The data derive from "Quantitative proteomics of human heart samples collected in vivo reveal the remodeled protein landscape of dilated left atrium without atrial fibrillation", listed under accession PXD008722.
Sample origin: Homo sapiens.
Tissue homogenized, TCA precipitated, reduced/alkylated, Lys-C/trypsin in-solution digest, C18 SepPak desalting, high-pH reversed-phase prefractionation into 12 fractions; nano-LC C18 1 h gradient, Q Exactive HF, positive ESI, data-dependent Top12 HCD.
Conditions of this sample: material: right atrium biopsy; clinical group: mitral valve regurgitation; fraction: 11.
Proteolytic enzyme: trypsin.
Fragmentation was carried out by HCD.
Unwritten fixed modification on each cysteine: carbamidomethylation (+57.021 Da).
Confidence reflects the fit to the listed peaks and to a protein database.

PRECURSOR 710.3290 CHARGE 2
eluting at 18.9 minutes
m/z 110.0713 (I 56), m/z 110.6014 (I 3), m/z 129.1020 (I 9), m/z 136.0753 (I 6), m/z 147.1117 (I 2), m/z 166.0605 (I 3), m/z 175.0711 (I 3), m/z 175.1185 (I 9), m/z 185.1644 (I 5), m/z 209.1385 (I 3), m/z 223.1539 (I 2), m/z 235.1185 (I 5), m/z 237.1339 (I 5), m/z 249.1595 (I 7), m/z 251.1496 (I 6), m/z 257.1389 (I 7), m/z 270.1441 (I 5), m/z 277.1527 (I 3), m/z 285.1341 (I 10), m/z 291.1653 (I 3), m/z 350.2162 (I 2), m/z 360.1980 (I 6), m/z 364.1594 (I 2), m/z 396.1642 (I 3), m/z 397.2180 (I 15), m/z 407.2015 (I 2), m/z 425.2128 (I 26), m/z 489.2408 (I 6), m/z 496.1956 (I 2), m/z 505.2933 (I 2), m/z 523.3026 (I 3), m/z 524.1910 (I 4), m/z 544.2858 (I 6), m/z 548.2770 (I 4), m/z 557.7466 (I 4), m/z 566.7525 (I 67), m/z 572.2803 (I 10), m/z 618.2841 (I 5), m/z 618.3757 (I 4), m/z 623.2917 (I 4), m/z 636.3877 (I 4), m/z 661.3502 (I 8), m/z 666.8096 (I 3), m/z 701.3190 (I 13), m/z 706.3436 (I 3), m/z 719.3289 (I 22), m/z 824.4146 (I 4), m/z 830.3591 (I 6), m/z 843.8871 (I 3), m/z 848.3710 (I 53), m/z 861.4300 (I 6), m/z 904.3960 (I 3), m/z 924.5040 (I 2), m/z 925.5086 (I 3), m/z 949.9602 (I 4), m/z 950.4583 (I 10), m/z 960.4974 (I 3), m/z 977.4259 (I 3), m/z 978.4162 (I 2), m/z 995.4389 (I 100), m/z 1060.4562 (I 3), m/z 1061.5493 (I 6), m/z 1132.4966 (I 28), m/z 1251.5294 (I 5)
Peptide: SSIHFETEEANR (very strong, 99%)
Formula: C59H90N18O23 | Calculated monoisotopic mass: 1418.6426 Da | Precursor error: +0.6 ppm | Intensity explained: 77% | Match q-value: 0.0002 | Order taken from the database: A10-N11
Assignments: imm. H at 110.07 | b2 at 175.07 | y1 at 175.12 | internal-IH-CO at 223.15 | internal-IH at 251.15 | internal-HF-CO at 257.14 | b3-H2O at 270.14 | internal-HF at 285.13 | y3 at 360.20 | a4 at 397.22 | b4-H2O at 407.20 | b4 at 425.21 | y4 at 489.24 | a5 at 544.29 | y9-H2O^2 at 557.75 | y9^2 at 566.75 | b5 at 572.28 | y5 at 618.28 | y10^2 at 623.29 | y11^2 at 666.81 | b6 at 701.32 | y6 at 719.33 | y7-H2O at 830.36 | y7 at 848.37 | y8-H2O at 977.43 | y8-NH3 at 978.42 | y8 at 995.44 | b9 at 1060.46 | y9 at 1132.50